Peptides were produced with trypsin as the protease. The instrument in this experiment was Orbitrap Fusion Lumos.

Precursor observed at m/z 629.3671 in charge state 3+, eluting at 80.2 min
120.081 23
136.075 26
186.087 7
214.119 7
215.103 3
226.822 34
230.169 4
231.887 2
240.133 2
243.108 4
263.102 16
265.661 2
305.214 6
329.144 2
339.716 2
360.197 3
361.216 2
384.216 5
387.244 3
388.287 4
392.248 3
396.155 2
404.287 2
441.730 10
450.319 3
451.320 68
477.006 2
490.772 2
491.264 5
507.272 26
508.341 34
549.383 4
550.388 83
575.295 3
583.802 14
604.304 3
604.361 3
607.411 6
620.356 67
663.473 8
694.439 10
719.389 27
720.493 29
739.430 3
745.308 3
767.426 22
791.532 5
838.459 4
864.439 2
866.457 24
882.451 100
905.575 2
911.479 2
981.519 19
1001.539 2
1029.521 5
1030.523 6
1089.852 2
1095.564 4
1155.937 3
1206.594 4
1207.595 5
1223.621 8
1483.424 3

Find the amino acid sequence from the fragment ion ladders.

The uncharged mass of the precursor at m/z 629.3671 (3+) is 1885.079 Da.

The y series goes from the C-terminus, and its starting value is water plus a proton (19.018):
y1 451.320: +432.302 = K(+304.21)
y2 550.388: +99.068 = V
y3 663.473: +113.085 = L/I
y4 720.493: +57.020 = G
y5 791.532: +71.039 = A
y6 905.575: +114.043 = N
Mass difference, last y ion to MH+: 980.51 = a gap, left open

With a proton (1.007) as the starting point, the b ladder from the N-terminus reads:
b1 392.248: +391.241 = S with the terminal +304.21
b2 507.272: +115.024 = D
b3 620.356: +113.084 = L/I
b4 767.426: +147.070 = F
b5 882.451: +115.025 = possibly D
b6 981.519: +99.068 = V
b7 1095.564: +114.045 = N
b? 1223.621: +128.057 = a gap, perhaps Q, or A + G
Whole peptide (MH+, less water) minus the last b ion: 644.46 = a gap, left open

What the steps support is (tmtpro)-SDLF[gap 115.025]VNAGLVK(tmtpro); they leave the rest open. Mass does not tell L from I, so L stands for either.

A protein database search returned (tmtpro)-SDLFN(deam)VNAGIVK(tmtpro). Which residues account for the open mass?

115.025 = N(deam) (calculated 115.027)
The peptide's calculated mass is 1885.081 Da.

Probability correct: 0.99
Assigned peaks:
* 120.08 = imm(F)
* 186.09 = NA internal
* 214.12 = VN internal
* 215.10 = N(deam)V internal
* 243.11 = NAG internal
* 263.10 = FN(deam) internal
* 305.21 = intact tag
* 329.14 = N(deam)VN internal
* 392.25 = b(1)
* 451.32 = y(1)
* 507.27 = b(2)
* 550.39 = y(2)
* 620.36 = b(3)
* 663.47 = y(3)
* 720.49 = y(4)
* 739.43 = a(4)
* 767.43 = b(4)
* 791.53 = y(5)
* 864.44 = b(5)-H2O
* 882.45 = b(5)
* 905.58 = y(6)
* 981.52 = b(6)
* 1095.56 = b(7)
* 1206.59 = b(9)-NH3
* 1207.60 = b(9)-NH3 isotope
* 1223.62 = b(9)